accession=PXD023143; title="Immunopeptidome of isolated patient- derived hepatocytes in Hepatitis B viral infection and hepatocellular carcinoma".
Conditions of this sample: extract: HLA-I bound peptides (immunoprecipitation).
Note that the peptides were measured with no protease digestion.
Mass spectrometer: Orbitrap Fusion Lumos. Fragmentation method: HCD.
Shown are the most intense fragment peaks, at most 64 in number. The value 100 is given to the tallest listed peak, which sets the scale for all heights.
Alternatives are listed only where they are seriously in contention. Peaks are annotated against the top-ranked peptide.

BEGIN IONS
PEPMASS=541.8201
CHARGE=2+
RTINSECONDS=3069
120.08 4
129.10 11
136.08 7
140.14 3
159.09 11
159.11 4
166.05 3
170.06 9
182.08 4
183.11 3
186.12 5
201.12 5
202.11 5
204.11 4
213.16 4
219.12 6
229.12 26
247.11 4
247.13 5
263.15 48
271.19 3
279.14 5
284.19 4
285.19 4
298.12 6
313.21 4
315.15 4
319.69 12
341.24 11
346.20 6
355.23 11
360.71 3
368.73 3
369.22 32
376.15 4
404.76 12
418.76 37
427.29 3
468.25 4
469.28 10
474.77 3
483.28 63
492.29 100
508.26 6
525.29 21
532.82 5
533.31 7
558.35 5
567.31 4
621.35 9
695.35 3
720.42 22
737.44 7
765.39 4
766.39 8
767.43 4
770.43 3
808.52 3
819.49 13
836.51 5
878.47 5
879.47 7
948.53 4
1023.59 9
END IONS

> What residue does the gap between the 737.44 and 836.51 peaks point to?
Gap of 99.07 observed, consistent with residue mass 99.07 for valine (V).

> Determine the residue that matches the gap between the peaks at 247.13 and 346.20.
It works out to 99.07, which fits valine (V) (residue mass 99.07).

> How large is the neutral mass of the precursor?
Mass (neutral) 1081.626 Da, computed as (m/z − 1.00728) × 2.

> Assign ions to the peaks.
mz,ion
247.13,y2 +EV
346.20,y3 +V
558.35,y5 +LV
770.43,y7 +PD
313.21,b2 +RR
525.29,b4 +PD
263.15,b4²⁺
319.69,b5²⁺ +L
737.44,b6 +V
369.22,b6²⁺
836.51,b7 +V
418.76,b7²⁺
483.28,b8²⁺ +E
229.12,y2-H2O
508.26,b4-NH3
621.35,b5-NH3
720.42,b6-NH3
360.71,b6-NH3²⁺
819.49,b7-NH3
948.53,b8-NH3
474.77,b8-NH3²⁺
808.52,a7
532.82,prec-H2O²⁺
533.31,prec-NH3²⁺
213.16,internal LV

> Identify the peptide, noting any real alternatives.
RRPDLVVEV - 0.99